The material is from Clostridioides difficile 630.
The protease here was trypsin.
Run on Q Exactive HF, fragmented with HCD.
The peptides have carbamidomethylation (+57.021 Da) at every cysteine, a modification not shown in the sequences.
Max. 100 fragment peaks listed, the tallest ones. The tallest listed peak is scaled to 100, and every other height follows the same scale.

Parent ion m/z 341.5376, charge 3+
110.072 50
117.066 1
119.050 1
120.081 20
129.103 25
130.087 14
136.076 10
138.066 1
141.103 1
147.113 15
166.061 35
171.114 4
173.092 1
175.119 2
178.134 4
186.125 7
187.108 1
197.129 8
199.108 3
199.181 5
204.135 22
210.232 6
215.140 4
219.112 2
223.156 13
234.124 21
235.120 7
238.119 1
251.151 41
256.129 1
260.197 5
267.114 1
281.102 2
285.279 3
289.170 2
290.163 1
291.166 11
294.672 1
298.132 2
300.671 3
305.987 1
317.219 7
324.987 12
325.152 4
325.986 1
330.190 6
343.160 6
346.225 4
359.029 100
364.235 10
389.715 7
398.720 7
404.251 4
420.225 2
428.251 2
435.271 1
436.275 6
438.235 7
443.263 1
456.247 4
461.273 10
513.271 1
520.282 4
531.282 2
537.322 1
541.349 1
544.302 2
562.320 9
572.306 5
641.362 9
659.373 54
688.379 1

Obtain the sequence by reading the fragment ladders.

Neutral precursor mass: 1021.591 Da, from m/z 341.5376 at charge 3+.

The y series goes from the C-terminus, and its starting value is water plus a proton (19.018):
y1 147.113: +128.095 = K
y2 204.135: +57.022 = G
y3 317.219: +113.084 = L/I
y4 404.251: +87.032 = S
y5 461.273: +57.022 = G
y6 562.320: +101.047 = T
y7 659.373: +97.053 = P
The last y ion falls 363.23 short of MH+, which corresponds to a gap of unknown composition

Sequence with mass gaps: {363.23}PTGSLGK. Each L may be isoleucine.

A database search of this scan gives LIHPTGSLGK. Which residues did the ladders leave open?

LIH weighs 363.227, for the gap of 363.23.
Total: 1021.592 Da calculated, 1021.591 Da from the precursor.

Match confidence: very high, 99%
Fragment annotation: imm H (110.07); y1-H2O (129.10); y1-NH3 (130.09); y1 (147.11); y2-H2O (186.13); y2-NH3 (187.11); a2 (199.18); y2 (204.14); int PTG-H2O (238.12); int PTG (256.13); y3 (317.22); y7++ (330.19); int PTGS (343.16); b3-H2O (346.23); b3 (364.24); y8-H2O++ (389.72); y8++ (398.72); y4 (404.25); y5-H2O (443.26); int PTGSL (456.25); y5 (461.27); int PTGSLG (513.27); y6 (562.32); y7-H2O (641.36); y7 (659.37); b7-H2O (688.38)